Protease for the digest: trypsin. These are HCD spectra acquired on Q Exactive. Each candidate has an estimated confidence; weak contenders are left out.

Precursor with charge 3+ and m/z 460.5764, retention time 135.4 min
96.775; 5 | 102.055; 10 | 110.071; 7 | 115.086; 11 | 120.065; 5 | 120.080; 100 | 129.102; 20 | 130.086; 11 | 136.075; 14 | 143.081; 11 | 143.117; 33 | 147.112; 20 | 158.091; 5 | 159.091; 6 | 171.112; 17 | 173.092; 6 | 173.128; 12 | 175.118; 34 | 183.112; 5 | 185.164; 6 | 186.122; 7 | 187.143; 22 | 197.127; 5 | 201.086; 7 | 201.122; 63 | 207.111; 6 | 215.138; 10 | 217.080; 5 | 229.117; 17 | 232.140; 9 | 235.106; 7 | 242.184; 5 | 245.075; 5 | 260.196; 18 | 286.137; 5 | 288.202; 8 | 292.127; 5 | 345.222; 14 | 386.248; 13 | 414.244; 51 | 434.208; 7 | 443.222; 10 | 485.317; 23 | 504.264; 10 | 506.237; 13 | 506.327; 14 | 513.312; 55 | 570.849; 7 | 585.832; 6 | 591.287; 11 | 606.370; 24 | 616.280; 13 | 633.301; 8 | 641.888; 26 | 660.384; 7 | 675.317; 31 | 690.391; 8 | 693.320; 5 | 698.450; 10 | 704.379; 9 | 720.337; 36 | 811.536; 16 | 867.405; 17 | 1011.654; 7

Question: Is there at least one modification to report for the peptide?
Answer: No, nothing to report.

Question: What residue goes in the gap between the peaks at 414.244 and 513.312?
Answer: The gap comes to 99.068. The residue that fits is valine (V), residue mass 99.068.

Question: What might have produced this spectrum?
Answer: RSGLVFSEDELK
Conf.: 99%

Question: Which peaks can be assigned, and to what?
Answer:
102.055: imm. E
120.080: imm. F
129.102: y1-H2O
130.086: y1-NH3
147.112: y1
242.184: y2-H2O
260.196: y2
386.248: a4
414.244: b4
434.208: y7 2+
485.317: a5
504.264: y4
513.312: b5
616.280: y5-NH3
633.301: y5
660.384: b6
720.337: y6
867.405: y7

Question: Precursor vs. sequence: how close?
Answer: Theory gives m/z 460.5770; the error is then -1.4 ppm.